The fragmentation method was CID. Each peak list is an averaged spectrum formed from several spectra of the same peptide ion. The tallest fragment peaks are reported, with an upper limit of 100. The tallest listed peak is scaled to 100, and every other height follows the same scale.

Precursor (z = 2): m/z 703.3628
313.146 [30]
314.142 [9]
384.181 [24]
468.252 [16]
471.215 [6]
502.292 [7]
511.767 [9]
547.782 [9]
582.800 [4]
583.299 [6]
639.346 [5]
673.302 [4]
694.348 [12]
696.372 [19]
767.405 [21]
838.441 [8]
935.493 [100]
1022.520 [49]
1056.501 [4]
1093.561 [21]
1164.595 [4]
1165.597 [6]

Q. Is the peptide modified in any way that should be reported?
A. Yes, list acetylation on the N-terminus.

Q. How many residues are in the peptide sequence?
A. Residues: 15.

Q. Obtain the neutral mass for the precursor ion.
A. It comes to 1404.711 Da, via (m/z − 1.00728) × 2.

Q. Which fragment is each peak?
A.
* 502.292 = y4
* 639.346 = y5 +H
* 696.372 = y6 +G
* 767.405 = y7 +A
* 838.441 = y8 +A
* 935.493 = y9 +P
* 468.252 = y9²⁺
* 1022.520 = y10 +S
* 511.767 = y10²⁺
* 1093.561 = y11 +A
* 1164.595 = y12 +A
* 582.800 = y12²⁺
* 313.146 = b4
* 384.181 = b5 +A
* 471.215 = b6 +S
* 694.348 = p-H2O²⁺
* 583.299 = y12²⁺ 13C

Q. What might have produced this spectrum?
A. [Acetyl]-AGAAASPAAGHVVER (prob. 0.99)

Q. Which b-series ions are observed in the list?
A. b4, b5 and b6.

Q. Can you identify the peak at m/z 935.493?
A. The m/z 935.493 peak is y9, meaning the last 9 residues (PAAGHVVER), charge 1+.

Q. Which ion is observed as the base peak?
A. That peak, m/z 935.493, is y9: the last 9 residues (PAAGHVVER), charge 1+.

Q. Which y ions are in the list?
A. y4, y5, y6, y7, y8, y9, y10, y11 and y12.